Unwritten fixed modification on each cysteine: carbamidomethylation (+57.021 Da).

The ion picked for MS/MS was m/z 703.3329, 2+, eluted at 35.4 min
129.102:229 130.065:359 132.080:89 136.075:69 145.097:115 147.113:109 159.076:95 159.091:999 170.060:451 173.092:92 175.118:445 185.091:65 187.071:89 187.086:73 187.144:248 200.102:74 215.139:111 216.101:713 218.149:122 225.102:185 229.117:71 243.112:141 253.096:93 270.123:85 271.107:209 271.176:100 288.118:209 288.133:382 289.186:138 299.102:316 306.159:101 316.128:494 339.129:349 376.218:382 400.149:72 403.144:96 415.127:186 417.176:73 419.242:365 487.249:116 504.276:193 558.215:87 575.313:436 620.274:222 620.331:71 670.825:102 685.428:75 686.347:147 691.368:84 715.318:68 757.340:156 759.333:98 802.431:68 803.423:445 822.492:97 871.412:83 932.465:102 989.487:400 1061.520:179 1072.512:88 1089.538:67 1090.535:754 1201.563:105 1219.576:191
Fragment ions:
147.113  y1+
218.149  y2+
289.186  y3+
376.218  y4+
504.276  y5+
575.313  y6+
803.423  y8+
932.465  y9+
989.487  y10+
1090.535  y11+
1219.576  y12+
316.128  b2+
417.176  b3+
129.102  y1-H2O+
271.176  y3-H2O+
487.249  y5-NH3+
686.347  y7-H2O+
1201.563  y12-H2O+
288.133  a2+
159.076  int TG
187.071  int GE
200.102  int AQ
229.117  int EV
288.118  int ETG
159.091  Imm-W
Putative peptide: WETGEVQ(deam)AQSAAK (99%)
Mods: deamidation on Q7
Formula: C60H92N16O23
Theoretical neutral mass: 1404.6521 Da
Precursor error: -0.6 ppm
Share of listed intensity explained: 50%
Backbone bonds with an ion: 11 of 12
Protein: Lymphocyte-specific protein 1 (LSP1, P33241)
Position in protein: 267-279
Taxon: Homo sapiens
Neutral mass: 1404.651 Da

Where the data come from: The biological material was derived from Homo sapiens. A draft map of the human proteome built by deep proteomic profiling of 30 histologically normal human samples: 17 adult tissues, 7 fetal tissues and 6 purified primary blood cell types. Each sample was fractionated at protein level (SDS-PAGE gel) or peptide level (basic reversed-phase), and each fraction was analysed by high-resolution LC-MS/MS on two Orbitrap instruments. Sample details: clinical group: histologically normal; time: adult; material: B cells; extract: basic reversed-phase peptide fractionation; method: basic reversed-phase fractionation, LTQ Orbitrap Elite; fraction: 18. Peptides were produced with trypsin as the protease. The data were collected using HCD fragmentation.